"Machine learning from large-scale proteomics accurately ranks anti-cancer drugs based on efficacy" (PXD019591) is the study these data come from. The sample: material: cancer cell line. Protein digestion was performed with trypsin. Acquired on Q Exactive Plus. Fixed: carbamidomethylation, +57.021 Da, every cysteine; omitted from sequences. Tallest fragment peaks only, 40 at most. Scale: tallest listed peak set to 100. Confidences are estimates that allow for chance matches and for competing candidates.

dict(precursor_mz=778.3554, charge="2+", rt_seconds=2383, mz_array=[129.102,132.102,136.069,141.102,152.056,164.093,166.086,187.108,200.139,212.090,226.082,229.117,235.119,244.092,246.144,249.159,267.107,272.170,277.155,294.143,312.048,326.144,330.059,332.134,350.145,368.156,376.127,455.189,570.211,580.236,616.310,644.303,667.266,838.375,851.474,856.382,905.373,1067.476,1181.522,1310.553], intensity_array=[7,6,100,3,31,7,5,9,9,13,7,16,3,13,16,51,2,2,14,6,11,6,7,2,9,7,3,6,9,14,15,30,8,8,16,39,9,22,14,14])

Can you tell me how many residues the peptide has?
Number of residues: 13.

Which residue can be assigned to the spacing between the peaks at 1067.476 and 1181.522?
Observed 114.046, residue mass 114.043, matched to asparagine (N).

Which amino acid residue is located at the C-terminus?
Leucine or isoleucine, i.e. L/I.

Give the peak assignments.
132.102 [y1 +I], 246.144 [y2 +N], 277.155 [b2 +YL], 644.303 [b5 +TEH], 856.382 [b7 +PD], 1067.476 [b9 +PN], 1181.522 [b10 +N], 1310.553 [b11 +E], 229.117 [y2-NH3], 838.375 [b7-H2O], 249.159 [a2], 616.310 [a5], 226.082 [internal NE-H2O], 235.119 [internal HP], 244.092 [internal NE], 267.107 [internal EH], 326.144 [internal PNN], 350.145 [internal HPD], 368.156 [internal TEH], 455.189 [internal PNNE], 667.266 [internal PDPNNE]

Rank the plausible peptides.
- YLTEHPDPNNENI 99%

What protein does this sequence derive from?
Pre-mRNA-processing-splicing factor 8 (PRPF8, Q6P2Q9), residues 1113 to 1125.

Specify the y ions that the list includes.
y1 and y2.